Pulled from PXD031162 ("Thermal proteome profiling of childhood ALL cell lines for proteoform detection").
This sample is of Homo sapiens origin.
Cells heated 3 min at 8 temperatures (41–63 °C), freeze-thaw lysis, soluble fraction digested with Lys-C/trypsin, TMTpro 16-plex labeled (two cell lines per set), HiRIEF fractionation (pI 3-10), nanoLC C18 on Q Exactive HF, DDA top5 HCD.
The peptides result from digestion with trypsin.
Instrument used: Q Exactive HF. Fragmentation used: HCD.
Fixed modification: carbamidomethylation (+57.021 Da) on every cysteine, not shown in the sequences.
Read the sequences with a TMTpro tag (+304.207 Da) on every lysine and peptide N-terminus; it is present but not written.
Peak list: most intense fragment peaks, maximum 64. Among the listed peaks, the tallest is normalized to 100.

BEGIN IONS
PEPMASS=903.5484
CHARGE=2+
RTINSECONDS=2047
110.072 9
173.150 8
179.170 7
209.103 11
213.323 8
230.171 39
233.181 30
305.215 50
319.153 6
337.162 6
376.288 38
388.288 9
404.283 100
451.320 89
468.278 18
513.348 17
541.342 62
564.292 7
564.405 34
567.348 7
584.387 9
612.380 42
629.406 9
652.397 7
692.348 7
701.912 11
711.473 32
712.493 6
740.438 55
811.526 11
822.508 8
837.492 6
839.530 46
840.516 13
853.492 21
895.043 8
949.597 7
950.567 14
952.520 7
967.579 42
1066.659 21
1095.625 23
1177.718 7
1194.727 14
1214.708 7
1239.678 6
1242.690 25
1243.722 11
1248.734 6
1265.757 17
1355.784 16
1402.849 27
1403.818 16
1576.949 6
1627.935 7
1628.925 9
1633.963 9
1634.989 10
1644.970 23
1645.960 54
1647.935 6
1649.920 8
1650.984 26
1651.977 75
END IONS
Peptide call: VHAQVQQFLK
How sure: 99%
Modified residues: only the fixed ones; Chemical formula: C71[13C]14H138N18[15N]4O20; Theoretical neutral mass: 1805.0809 Da; Mass error: +0.8 ppm; Backbone bonds with an ion: 8 of 9; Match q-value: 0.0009; Source protein: WASH complex subunit 5 (WASHC5, Q12768); Residues: 337-346; Neutral mass: 1805.082 Da
Labelled peaks: 404.283 = b1, 451.320 = y1, 541.342 = b2, 740.438 = b4, 305.215 = intact tag, 839.530 = y4, 612.380 = b3, 376.288 = a1, 564.405 = y2, 711.473 = y3, 1242.690 = b8, 1095.625 = b7, 1066.659 = y6, 1265.757 = y8, 513.348 = a2, 1355.784 = b9, 1194.727 = y7, 950.567 = y5-NH3, 701.912 = y9²⁺, 209.103 = int HA, 110.072 = imm(H), 584.387 = a3, 822.508 = y4-NH3, 895.043 = precursor-NH3²⁺, 337.162 = int HAQ, 1248.734 = y8-NH3